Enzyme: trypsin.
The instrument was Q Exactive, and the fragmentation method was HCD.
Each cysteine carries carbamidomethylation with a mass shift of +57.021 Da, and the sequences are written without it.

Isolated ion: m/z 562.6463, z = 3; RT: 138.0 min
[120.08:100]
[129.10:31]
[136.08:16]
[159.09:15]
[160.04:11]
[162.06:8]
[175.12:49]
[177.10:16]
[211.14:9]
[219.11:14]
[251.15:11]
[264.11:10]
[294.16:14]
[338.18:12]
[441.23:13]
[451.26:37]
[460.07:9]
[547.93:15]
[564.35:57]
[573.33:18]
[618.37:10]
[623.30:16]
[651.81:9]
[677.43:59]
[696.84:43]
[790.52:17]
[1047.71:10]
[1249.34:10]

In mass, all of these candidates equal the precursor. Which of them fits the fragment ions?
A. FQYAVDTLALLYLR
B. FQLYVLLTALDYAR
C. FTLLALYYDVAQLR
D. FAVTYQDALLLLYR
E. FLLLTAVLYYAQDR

D, FAVTYQDALLLLYR. b and y ions matched to peaks: 4 for A, 1 for B, 1 for C, 7 for D and 1 for E.

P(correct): 0.99
Peak annotations: 120.08 (imm(F)); 136.08 (imm(Y)); 175.12 (y1); 219.11 (b2); 338.18 (y2); 451.26 (y3); 564.35 (y4); 677.43 (y5); 790.52 (y6)